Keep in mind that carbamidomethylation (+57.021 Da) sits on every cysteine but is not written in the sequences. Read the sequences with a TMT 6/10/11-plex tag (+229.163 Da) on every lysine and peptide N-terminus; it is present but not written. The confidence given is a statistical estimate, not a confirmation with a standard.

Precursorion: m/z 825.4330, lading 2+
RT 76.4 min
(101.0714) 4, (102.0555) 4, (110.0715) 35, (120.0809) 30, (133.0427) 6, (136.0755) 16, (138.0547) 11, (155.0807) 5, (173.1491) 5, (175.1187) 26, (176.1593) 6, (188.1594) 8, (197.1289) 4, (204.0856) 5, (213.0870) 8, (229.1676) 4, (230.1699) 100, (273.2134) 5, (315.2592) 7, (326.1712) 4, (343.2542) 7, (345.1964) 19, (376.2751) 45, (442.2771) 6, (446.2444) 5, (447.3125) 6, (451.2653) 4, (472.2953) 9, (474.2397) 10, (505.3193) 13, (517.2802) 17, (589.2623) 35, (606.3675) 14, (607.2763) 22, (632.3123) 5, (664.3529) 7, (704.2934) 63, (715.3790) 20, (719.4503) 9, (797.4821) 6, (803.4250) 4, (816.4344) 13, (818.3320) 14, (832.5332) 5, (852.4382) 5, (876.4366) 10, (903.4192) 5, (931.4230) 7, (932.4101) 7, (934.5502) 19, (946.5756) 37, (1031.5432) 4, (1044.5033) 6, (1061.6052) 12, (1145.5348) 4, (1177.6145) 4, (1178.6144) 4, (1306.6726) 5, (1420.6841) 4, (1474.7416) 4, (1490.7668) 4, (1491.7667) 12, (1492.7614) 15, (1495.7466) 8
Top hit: DEDN(+0.98)NLLTEK
Probability: 0.99
Lower-ranked matches: none
Mods: deamidation on N4; Error: -2.8 ppm; Explained intensity: 50%; Bonds covered: 9 of 9; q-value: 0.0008; Protein: SPARC (SPARC, A0A8C0QBE3); Protein positions: 182-191; Protein's organism: Canis lupus; Order not shown by the fragments: none
Fragment matches: {"immonium E": 102.06, "whole tag": 230.17, "b1": 345.20, "y1": 376.28, "a2": 446.24, "b2": 474.24, "y2": 505.32, "b3": 589.26, "y3": 606.37, "b4": 704.29, "y4": 719.45, "precursor-H2O++": 816.43, "b5": 818.33, "y5": 832.53, "a6": 903.42, "b6": 931.42, "y6": 946.58, "b7": 1044.50, "y7": 1061.61}

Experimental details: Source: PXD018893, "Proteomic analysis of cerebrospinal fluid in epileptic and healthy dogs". Taxonomy: Canis lupus familiaris. Experimental condition: material: cerebrospinal fluid. The protease here was trypsin. For these measurements the instrument was Q Exactive Plus.